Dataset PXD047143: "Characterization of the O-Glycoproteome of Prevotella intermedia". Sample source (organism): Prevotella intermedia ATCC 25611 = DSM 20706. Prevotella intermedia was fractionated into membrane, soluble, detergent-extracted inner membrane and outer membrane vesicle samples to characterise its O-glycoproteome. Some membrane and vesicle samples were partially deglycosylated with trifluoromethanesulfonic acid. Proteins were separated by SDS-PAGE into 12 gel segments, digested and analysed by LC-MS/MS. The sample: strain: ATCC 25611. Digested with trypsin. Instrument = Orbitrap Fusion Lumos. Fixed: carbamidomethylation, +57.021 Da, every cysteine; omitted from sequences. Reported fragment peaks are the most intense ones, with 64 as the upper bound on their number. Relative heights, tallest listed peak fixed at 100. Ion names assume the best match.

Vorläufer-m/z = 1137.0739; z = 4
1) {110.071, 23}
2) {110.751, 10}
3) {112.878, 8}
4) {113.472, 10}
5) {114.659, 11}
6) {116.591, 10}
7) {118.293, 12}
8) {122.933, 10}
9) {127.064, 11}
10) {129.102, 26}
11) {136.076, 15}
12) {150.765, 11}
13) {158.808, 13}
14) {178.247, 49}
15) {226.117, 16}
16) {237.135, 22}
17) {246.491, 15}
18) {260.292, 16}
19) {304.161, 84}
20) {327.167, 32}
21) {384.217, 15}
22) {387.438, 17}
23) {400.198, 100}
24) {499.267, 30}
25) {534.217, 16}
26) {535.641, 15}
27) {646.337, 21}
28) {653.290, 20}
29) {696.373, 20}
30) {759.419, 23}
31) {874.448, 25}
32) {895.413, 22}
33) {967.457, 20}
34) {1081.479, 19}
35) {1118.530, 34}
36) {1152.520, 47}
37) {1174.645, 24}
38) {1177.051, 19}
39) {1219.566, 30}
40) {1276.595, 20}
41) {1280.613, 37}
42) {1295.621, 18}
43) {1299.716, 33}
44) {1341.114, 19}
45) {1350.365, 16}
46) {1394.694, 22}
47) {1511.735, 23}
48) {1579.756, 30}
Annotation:
- immonium H, 110.071
- immonium Y, 136.076
- internal-PQ, 226.117
- internal-HV, 237.135
- y2, 304.161
- internal-TPQ, 327.167
- b3, 400.198
- b4, 499.267
- b5, 646.337
- y5, 653.290
- internal-PQTLQQ, 696.373
- b6, 759.419
- b7, 874.448
- y7, 895.413
- y9, 1081.479
- y20^2, 1118.530
- y10, 1152.520
- y22^2, 1219.566
- y11, 1280.613
- b11, 1299.716
- y14, 1579.756
Call: VYHVFLDKPVTPQTLQQISDGIELEDGEIKADAIEYADER
Conf.: highly likely
Elemental formula: C202H314N50O69
Theoretical neutral mass: 4544.2599 Da
Precursor mass error: +1.5 ppm
Intensity explained: 60%
Bond coverage: 15 of 39
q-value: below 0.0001
Neutral mass: 4544.266 Da
Residues the ladder does not order: V1-H3, K8-T11, P12-I18, S19-D20, G21-D26, G27-I29, D32-A33, I34-E35, Y36-D38, E39-R40